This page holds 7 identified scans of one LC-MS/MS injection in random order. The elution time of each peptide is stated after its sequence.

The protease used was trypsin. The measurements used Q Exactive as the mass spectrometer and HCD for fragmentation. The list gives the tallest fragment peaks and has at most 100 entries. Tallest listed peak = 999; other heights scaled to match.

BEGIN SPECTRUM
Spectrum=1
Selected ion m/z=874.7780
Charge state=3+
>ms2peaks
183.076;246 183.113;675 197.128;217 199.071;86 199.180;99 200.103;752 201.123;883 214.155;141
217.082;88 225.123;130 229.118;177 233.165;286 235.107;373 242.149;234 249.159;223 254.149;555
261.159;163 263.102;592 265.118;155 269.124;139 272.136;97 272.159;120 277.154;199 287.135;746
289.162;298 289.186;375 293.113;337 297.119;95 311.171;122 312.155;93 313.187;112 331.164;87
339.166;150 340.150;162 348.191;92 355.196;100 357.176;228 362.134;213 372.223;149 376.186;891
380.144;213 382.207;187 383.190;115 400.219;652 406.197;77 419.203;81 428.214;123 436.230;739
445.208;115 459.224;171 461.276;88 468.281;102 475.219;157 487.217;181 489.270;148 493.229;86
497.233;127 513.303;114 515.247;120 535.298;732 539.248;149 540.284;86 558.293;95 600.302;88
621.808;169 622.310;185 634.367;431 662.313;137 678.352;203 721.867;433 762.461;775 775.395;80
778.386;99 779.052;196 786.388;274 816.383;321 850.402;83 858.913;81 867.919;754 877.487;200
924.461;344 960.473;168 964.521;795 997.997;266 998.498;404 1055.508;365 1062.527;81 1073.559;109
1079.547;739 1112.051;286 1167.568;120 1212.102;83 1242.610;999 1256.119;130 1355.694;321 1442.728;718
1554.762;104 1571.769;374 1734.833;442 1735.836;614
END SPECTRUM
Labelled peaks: 183.113 = b(2)-H2O+, 199.071 = internal ES-H2O, 200.103 = internal AQ, 201.123 = b(2)+, 214.155 = internal QL-CO, 217.082 = internal ES, 229.118 = internal LD, 233.165 = internal FI-CO, 235.107 = internal DF-CO, 242.149 = internal QL, 249.159 = internal IY-CO, 254.149 = b(3)-H2O+, 261.159 = internal FI, 263.102 = internal DF, 265.118 = internal YE-CO, 269.124 = internal SAQ-H2O, 272.136 = y(2)-NH3+, 272.159 = b(3)+, 277.154 = internal IY, 287.135 = internal SAQ, 289.162 = y(2)+, 293.113 = internal YE, 313.187 = internal AQL, 331.164 = internal SDK, 357.176 = internal QLD, 362.134 = internal YES-H2O, 372.223 = a(4)+, 376.186 = internal LDF, 380.144 = internal YES, 382.207 = b(4)-H2O+, 383.190 = b(4)-NH3+, 400.219 = b(4)+, 406.197 = internal IYE, 419.203 = y(3)-NH3+, 428.214 = internal AQLD, 436.230 = y(3)+, 489.270 = internal LDFI, 493.229 = internal IYES, 513.303 = b(5)+, 535.298 = y(4)+, 539.248 = internal DFIY, 621.808 = y(10)++, 622.310 = y(10)++ isotope, 634.367 = y(5)+, 678.352 = y(11)++, 721.867 = y(12)++, 762.461 = y(6)+, 775.395 = b(7)+, 786.388 = y(13)++, 858.913 = y(14)-H2O++, 867.919 = y(14)++, 877.487 = y(7)+, 924.461 = y(15)++, 964.521 = y(8)+, 997.997 = y(16)++, 998.498 = y(16)++ isotope, 1055.508 = y(17)++, 1062.527 = y(9)-NH3+, 1079.547 = y(9)+, 1112.051 = y(18)++, 1242.610 = y(10)+, 1355.694 = y(11)+, 1442.728 = y(12)+, 1571.769 = y(13)+, 1734.833 = y(14)+, 1735.836 = y(14)+ isotope
Assignment: ISAQLDFIYESLYDSDKVVFNR
Confidence: almost certain
tR = 53.9 min

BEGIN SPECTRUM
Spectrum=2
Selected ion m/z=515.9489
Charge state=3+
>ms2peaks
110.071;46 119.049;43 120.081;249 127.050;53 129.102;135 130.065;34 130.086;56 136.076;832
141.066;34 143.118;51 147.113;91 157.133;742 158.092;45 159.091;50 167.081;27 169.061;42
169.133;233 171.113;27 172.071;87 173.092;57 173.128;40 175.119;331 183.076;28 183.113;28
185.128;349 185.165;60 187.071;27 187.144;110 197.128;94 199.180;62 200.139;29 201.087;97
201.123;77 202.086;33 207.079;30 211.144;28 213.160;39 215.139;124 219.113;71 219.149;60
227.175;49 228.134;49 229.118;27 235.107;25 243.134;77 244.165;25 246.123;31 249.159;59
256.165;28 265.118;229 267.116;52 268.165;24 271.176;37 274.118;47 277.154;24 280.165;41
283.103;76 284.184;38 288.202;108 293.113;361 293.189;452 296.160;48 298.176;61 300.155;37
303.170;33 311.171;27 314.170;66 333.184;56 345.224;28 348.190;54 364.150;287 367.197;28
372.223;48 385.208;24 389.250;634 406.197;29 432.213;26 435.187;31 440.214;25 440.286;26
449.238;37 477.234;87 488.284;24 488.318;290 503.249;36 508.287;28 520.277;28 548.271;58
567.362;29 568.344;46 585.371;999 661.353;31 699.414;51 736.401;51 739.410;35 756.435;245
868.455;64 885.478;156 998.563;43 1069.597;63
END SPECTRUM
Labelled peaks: 136.076 = imm(Y), 157.133 = a(2)+, 158.092 = y(1)-NH3+, 169.061 = internal EG-H2O, 169.133 = internal PV-CO, 172.071 = internal GN, 173.092 = internal EA-CO, 173.128 = internal VT-CO, 175.119 = y(1)+, 183.076 = internal EA-H2O, 183.113 = internal VT-H2O, 185.128 = b(2)+, 187.071 = internal EG, 187.144 = internal TI-CO, 197.128 = internal PV, 201.087 = internal EA, 201.123 = internal VT, 215.139 = internal TI, 243.134 = internal LE, 249.159 = internal LY-CO, 265.118 = internal YE-CO, 271.176 = y(2)-NH3+, 277.154 = internal LY, 280.165 = internal PVT-H2O, 284.184 = y(5)-H2O++, 288.202 = y(2)+, 293.113 = internal YE, 293.189 = y(5)++, 296.160 = internal EAL-H2O, 298.176 = internal PVT, 300.155 = internal LEG, 311.171 = internal NPV, 314.170 = internal EAL, 348.190 = b(3)+, 364.150 = internal YEA, 372.223 = y(3)-NH3+, 389.250 = y(3)+, 406.197 = internal LYE, 449.238 = a(4)+, 477.234 = b(4)+, 488.318 = y(4)+, 520.277 = a(5)+, 548.271 = b(5)+, 567.362 = y(5)-H2O+, 568.344 = y(5)-NH3+, 585.371 = y(5)+, 661.353 = b(6)+, 699.414 = y(6)+, 739.410 = y(7)-NH3+, 756.435 = y(7)+, 868.455 = y(8)-NH3+, 885.478 = y(8)+, 998.563 = y(9)+, 1069.597 = y(10)+
Assignment: ALYEALEGNPVTIR
Confidence: almost certain
tR = 30.6 min

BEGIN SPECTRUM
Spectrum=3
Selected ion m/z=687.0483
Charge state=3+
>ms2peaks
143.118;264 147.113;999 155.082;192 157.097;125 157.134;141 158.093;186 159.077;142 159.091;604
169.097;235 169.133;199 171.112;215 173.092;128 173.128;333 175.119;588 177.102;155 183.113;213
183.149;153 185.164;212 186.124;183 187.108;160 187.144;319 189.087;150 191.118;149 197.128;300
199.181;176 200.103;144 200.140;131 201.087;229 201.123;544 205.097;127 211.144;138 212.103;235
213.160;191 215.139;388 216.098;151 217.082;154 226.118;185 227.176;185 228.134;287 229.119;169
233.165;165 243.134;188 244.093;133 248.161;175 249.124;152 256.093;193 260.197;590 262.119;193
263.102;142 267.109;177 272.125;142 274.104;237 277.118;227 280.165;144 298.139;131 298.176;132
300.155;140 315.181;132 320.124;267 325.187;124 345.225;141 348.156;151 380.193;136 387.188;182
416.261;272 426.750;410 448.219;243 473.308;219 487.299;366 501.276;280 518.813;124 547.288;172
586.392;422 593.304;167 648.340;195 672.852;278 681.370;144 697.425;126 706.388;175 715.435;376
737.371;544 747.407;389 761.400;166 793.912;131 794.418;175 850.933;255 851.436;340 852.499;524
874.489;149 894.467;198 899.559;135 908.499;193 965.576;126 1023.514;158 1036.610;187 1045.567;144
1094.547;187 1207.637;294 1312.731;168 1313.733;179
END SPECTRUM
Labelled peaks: 147.113 = y(1)+, 158.093 = b(3)-H2O++, 169.097 = b(2)-NH3+, 186.124 = b(2)+, 216.098 = b(4)-NH3++, 228.134 = internal IGG, 260.197 = y(2)+, 300.155 = internal EIG, 315.181 = b(3)-H2O+, 320.124 = internal GFD, 348.156 = internal FEA, 380.193 = internal LHE, 426.750 = y(8)++, 448.219 = b(4)+, 473.308 = y(5)+, 518.813 = y(10)++, 547.288 = b(5)+, 586.392 = y(6)+, 648.340 = b(6)+, 672.852 = b(12)++, 681.370 = p-NH3+++, 697.425 = y(7)-H2O+, 715.435 = y(7)+, 737.371 = b(13)++, 747.407 = b(7)+, 793.912 = b(14)++, 794.418 = b(14)++ isotope, 850.933 = b(16)++, 851.436 = b(16)++ isotope, 852.499 = y(8)+, 894.467 = b(8)+, 965.576 = y(9)+, 1023.514 = b(9)+, 1036.610 = y(10)+, 1094.547 = b(10)+, 1207.637 = b(11)+, 1312.731 = y(12)+, 1313.733 = y(12)+ isotope
Assignment: KGFDVTVFEALHEIGGVLK
Confidence: almost certain
tR = 47.8 min

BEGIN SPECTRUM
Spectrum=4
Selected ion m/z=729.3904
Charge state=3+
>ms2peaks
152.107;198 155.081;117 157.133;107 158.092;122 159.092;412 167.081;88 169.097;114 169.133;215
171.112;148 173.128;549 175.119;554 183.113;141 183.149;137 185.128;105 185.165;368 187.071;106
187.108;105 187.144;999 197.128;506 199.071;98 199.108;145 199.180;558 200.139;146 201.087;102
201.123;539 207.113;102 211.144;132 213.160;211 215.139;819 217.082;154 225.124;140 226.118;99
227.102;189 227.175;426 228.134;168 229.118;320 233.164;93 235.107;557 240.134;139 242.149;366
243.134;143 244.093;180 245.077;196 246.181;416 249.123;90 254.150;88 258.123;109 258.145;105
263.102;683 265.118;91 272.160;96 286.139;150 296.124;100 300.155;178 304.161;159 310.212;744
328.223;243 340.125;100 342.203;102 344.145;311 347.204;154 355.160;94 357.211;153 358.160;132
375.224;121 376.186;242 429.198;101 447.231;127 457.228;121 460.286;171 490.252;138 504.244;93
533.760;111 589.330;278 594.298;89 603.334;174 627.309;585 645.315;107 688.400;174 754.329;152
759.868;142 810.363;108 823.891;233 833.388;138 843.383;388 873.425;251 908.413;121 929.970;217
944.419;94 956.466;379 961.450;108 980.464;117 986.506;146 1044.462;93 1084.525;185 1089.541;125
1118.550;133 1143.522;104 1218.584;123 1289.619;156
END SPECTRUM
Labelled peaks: 187.144 = a(2)+, 197.128 = b(2)-H2O+, 215.139 = b(2)+, 246.181 = y(2)+, 300.155 = internal DLA, 310.212 = b(3)-H2O+, 328.223 = b(3)+, 342.203 = internal LVE, 344.145 = internal VED, 357.211 = y(3)-H2O+, 358.160 = internal EDL, 375.224 = y(3)+, 429.198 = internal EDLA, 457.228 = internal LVED, 490.252 = y(4)+, 603.334 = y(5)+, 645.315 = y(11)++, 823.891 = y(14)++, 833.388 = y(7)+, 873.425 = y(15)++, 929.970 = y(16)++, 944.419 = y(8)-NH3+, 961.450 = y(8)+, 986.506 = y(17)++, 1089.541 = y(9)+, 1218.584 = y(10)+, 1289.619 = y(11)+
Assignment: LTILVEDLAEKQDDIDEVK
Confidence: almost certain
tR = 33.0 min

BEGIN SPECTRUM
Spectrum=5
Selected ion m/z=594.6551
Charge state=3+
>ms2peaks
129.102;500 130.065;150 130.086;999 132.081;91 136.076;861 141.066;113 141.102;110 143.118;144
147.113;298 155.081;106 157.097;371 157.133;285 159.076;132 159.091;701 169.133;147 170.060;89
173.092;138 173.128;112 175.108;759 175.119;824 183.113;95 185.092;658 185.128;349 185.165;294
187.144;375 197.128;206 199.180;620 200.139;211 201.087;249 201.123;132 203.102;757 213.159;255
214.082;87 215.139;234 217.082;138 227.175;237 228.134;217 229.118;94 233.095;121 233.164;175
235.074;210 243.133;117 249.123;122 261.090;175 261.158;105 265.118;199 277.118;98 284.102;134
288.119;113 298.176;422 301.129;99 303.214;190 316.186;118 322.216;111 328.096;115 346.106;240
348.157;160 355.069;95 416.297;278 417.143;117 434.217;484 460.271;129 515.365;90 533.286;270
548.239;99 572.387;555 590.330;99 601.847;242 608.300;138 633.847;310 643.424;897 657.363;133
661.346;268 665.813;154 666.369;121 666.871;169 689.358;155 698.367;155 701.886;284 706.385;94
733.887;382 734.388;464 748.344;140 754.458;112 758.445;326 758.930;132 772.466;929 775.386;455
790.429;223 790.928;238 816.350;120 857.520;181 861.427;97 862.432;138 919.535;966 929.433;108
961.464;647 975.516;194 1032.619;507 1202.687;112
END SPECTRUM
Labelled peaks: 175.108 = a(2)+, 175.119 = y(1)+, 185.092 = b(2)-H2O+, 200.139 = y(3)-NH3++, 203.102 = b(2)+, 228.134 = internal AGV, 288.119 = internal AES, 298.176 = b(3)-H2O+, 303.214 = y(2)+, 316.186 = b(3)+, 322.216 = y(6)++, 348.157 = internal SM[+15.9949]L, 416.297 = y(3)+, 460.271 = y(8)++, 515.365 = y(4)+, 572.387 = y(5)+, 590.330 = y(10)++, 601.847 = y(11)-CH4SO++, 633.847 = y(11)++, 643.424 = y(6)+, 666.369 = y(12)-CH4SO++, 666.871 = y(12)-CH4SO++ isotope, 689.358 = y(12)-H2O++, 698.367 = y(12)++, 701.886 = y(13)-CH4SO++, 733.887 = y(13)++, 734.388 = y(13)++ isotope, 754.458 = y(7)-H2O+, 772.466 = y(7)+, 790.429 = y(14)++, 790.928 = y(14)++ isotope, 919.535 = y(8)+, 1032.619 = y(9)+, 1202.687 = y(11)-CH4SO+
Assignment: TTLAESM[+15.9949]LFEAGVIKR
Confidence: almost certain
tR = 25.1 min

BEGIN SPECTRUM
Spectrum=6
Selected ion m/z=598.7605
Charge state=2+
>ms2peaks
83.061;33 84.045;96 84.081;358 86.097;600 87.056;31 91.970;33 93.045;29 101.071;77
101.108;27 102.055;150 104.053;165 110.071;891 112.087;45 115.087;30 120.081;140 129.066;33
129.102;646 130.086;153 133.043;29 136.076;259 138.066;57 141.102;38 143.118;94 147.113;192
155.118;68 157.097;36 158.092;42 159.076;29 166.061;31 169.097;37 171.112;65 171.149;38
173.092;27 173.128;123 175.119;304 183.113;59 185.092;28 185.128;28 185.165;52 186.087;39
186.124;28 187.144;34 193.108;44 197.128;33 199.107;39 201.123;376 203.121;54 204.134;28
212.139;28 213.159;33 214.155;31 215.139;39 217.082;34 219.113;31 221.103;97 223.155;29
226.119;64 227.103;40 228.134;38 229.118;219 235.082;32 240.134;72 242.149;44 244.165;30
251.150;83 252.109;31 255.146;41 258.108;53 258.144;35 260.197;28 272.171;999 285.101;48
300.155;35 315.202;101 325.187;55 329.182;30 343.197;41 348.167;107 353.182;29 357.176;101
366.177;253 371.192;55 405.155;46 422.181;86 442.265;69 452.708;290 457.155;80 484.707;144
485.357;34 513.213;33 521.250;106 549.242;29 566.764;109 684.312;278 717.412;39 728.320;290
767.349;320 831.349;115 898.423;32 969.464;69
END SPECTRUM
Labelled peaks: 86.097 = imm(L/I), 104.053 = imm(M), 110.071 = imm(H), 112.087 = imm(R-NH3), 133.043 = imm(C(cam)), 136.076 = imm(Y), 158.092 = y(1)-NH3+, 175.119 = y(1)+, 201.123 = a(2)+, 229.118 = b(2)+, 348.167 = b(3)-H2O+, 366.177 = b(3)+, 405.155 = y(3)-NH3+, 422.181 = y(3)+, 452.708 = y(7)-CH4SO++, 484.707 = y(7)++, 513.213 = b(4)+, 521.250 = y(4)+, 566.764 = p-CH4SO++, 684.312 = y(5)+, 767.349 = y(6)-CH4SO+, 831.349 = y(6)+
Assignment: DLHM[+15.9949]YVSC[+57.0215]R
Confidence: highly likely
tR = 13.3 min

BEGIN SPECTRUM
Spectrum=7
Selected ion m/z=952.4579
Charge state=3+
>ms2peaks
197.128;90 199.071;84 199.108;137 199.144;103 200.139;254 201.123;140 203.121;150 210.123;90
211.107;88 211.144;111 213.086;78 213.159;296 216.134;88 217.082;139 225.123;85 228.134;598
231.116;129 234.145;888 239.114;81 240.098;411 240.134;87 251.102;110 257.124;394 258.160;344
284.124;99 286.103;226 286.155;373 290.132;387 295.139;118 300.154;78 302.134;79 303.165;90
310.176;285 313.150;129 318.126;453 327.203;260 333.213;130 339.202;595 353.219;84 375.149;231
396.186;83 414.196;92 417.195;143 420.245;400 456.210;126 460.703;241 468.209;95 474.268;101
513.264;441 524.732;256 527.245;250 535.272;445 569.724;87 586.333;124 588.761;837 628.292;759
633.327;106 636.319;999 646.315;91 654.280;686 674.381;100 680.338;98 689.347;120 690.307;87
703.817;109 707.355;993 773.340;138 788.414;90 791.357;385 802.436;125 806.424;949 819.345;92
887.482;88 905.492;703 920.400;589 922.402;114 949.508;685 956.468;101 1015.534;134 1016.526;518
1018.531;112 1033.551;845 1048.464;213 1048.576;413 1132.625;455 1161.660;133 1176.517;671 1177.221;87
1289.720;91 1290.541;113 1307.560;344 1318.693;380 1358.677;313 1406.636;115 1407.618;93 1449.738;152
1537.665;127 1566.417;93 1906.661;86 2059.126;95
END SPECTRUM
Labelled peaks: 199.071 = internal TD-H2O, 199.108 = b(2)+, 199.144 = internal VV, 200.139 = internal QV-CO, 203.121 = internal MV-CO, 216.134 = y(2)-H2O+, 217.082 = internal TD, 228.134 = internal QV, 231.116 = internal MV, 234.145 = y(2)+, 257.124 = internal QQ, 258.160 = internal WV-CO, 284.124 = internal DSV-H2O, 286.155 = internal WV, 290.132 = internal MW-CO, 295.139 = internal PSQ-H2O, 302.134 = internal DSV, 313.150 = internal PSQ, 318.126 = internal MW, 327.203 = internal VQV, 333.213 = y(3)+, 375.149 = internal ATDS, 396.186 = b(4)-H2O+, 414.196 = b(4)+, 417.195 = internal VMW, 420.245 = y(4)+, 513.264 = b(5)+, 527.245 = internal PSQVD, 535.272 = y(5)+, 628.292 = b(6)+, 636.319 = y(6)+, 689.347 = y(7)-H2O+, 690.307 = internal PSQVDY, 707.355 = y(7)+, 773.340 = b(7)-H2O+, 788.414 = y(8)-H2O+, 791.357 = b(7)+, 806.424 = y(8)+, 887.482 = y(9)-H2O+, 905.492 = y(9)+, 920.400 = b(8)+, 1015.534 = y(10)-H2O+, 1016.526 = y(10)-NH3+, 1033.551 = y(10)+, 1048.464 = b(9)+, 1132.625 = y(11)+, 1176.517 = b(10)+, 1290.541 = b(11)-NH3+, 1307.560 = b(11)+, 1318.693 = y(12)+, 1406.636 = b(12)+, 1449.738 = y(13)+, 1537.665 = b(13)+
Assignment: TPSQVDYEQQMVMWVQVVATDSVSK
Confidence: highly likely
Runners-up: PTSQVDYEQQMVMWVQVVATDSVSK [less likely]
The peaks leave doubt about the order of one residue pair.
tR = 65.2 min